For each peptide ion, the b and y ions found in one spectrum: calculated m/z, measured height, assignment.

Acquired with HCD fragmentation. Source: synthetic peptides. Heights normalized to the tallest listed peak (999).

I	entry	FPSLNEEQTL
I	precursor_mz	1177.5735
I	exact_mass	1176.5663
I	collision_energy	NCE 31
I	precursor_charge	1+
• 332.160	593 <b3>
• 559.287	912 <b5>
• 688.330	999 <b6>
• 817.373	982 <b7>
• 945.431	673 <b8>
//

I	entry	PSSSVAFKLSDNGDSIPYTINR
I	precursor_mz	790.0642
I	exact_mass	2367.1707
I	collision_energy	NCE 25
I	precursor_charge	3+
• 175.119	18 <y1>
• 185.092	56 <b2>
• 272.124	28 <b3>
• 289.162	21 <y2>
• 359.156	32 <b4>
• 382.208	317 <y6++>
• 402.246	18 <y3>
• 458.225	44 <b5>
• 503.294	45 <y4>
• 529.262	52 <b6>
• 560.288	24 <b11++>
• 666.357	42 <y5>
• 676.330	56 <b7>
• 703.333	86 <b14++>
• 746.849	170 <b15++>
• 763.410	999 <y6>
• 803.391	86 <b16++>
• 804.425	21 <b8>
• 846.931	29 <y15++>
• 876.494	34 <y7>
• 920.465	48 <y16++>
• 955.984	87 <y17++>
• 963.526	51 <y8>
• 1078.553	31 <y9>
• 1092.550	73 <y20++>
• 1136.066	66 <y21++>
• 1492.691	33 <b15>
• 1605.776	52 <b16>
//

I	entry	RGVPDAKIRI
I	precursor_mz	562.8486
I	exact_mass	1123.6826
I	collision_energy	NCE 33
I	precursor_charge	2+
• 132.102	24 <y1>
• 288.203	50 <y2>
• 313.198	62 <b3>
• 401.287	22 <y3>
• 406.753	70 <y7++>
• 410.251	53 <b4>
• 419.251	64 <b8++>
• 484.798	25 <y9++>
• 497.301	497 <b9++>
• 525.278	999 <b5>
• 596.315	79 <b6>
• 600.419	898 <y5>
• 724.410	100 <b7>
• 812.499	167 <y7>
• 837.494	55 <b8>
• 911.567	32 <y8>
• 968.589	124 <y9>
//

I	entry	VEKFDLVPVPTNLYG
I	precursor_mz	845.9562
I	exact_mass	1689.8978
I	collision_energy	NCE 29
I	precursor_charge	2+
• 229.118	70 <b2>
• 239.103	331 <y2>
• 352.187	48 <y3>
• 357.213	65 <b3>
• 464.761	34 <b8++>
• 466.230	32 <y4>
• 504.282	153 <b4>
• 514.295	18 <b9++>
• 562.821	8 <b10++>
• 613.345	26 <b11++>
• 619.309	146 <b5>
• 664.330	999 <y6>
• 670.366	65 <b12++>
• 726.909	207 <b13++>
• 732.393	347 <b6>
• 763.398	45 <y7>
• 796.422	13 <y14++>
• 808.440	16 <b14++>
• 831.461	982 <b7>
• 860.451	671 <y8>
• 928.514	122 <b8>
• 959.520	109 <y9>
• 1027.582	608 <b9>
• 1225.683	35 <b11>
• 1339.726	81 <b12>
• 1452.810	93 <b13>
• 1462.794	14 <y13>
//